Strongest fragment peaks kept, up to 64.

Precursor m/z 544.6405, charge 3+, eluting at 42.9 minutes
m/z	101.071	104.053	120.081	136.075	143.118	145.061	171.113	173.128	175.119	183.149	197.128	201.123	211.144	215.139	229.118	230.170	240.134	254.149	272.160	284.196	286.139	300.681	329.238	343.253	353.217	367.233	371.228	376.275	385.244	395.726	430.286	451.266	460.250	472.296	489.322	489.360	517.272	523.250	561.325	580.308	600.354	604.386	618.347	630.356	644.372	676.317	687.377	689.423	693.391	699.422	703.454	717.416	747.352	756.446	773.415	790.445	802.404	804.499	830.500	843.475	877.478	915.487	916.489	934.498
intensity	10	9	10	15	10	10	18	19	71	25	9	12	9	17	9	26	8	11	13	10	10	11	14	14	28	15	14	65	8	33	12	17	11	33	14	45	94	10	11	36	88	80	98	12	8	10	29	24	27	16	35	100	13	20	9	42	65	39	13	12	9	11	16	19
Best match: [+229.1629]-VTMGVLN[+0.9840]GIGAVDR
Chance of being right: 0.99
Formula: C67[13C]4H123N18[15N]O22S
Monoisotopic mass: 1630.8915 Da
Bonds covered: 11 of 13
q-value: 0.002
Protein: DNA-binding protein (DQK91_06515, A0A6P1ZJR2)
Order not fixed by the main ion series: A11-D13
Peak labels: 175.119 = y1+ +R; 460.250 = y4+ +AVD; 517.272 = y5+ +G; 630.356 = y6+ +I; 687.377 = y7+ +G; 802.404 = y8+ +N[+0.9840]; 915.487 = y9+ +L; 329.238 = b1+ +[+229.1629]-V; 430.286 = b2+ +T; 561.325 = b3+ +M; 618.347 = b4+ +G; 717.416 = b5+ +V; 830.500 = b6+ +L; 689.423 = a5+; 286.139 = int(LN[+0.9840]G); 104.053 = imm(M); 230.170 = whole tag

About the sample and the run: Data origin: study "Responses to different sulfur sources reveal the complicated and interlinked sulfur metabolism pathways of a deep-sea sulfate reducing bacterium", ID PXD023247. Origin (species): Oceanidesulfovibrio marinus. Sample conditions: run type: fraction series; strain: CS1; material: cells. The sample was digested using trypsin. Spectra were recorded on Q Exactive Plus using HCD fragmentation.